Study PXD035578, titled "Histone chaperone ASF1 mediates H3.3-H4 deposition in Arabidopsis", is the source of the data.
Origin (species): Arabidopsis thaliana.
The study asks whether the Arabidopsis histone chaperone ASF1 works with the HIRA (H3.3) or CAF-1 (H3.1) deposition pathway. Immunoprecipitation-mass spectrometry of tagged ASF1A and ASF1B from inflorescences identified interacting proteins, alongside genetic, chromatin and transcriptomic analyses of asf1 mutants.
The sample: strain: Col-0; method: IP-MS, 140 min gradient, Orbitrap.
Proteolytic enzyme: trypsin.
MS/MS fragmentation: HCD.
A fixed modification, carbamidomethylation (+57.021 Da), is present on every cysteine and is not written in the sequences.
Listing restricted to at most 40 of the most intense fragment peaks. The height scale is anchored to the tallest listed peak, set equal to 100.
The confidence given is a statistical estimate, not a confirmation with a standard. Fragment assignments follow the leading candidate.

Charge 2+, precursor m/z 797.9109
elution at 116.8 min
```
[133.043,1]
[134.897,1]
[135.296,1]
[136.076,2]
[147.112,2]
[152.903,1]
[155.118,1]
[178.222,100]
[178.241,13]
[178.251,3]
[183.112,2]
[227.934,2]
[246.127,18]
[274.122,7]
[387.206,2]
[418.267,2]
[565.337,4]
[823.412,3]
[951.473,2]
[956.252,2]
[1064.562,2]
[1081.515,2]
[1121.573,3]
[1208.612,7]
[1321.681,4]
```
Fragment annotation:
  133.043 a1
  147.112 y1
  246.127 a2
  274.122 b2
  387.206 b3
  418.267 y4
  565.337 y5
  823.412 y7
  951.473 y8
  1064.562 y9
  1121.573 y10
  1208.612 y11
  1321.681 y12
ID: CLLSGLQEEFGTLK
How sure: 99%
Modifications: only the fixed ones
Chemical formula: C70H115N17O23S
Mass error: +0.0 ppm
Cleavages seen: 9 of 13
Precursor neutral mass: 1593.807 Da
Residues the ladder does not order: C1-L2, G11-L13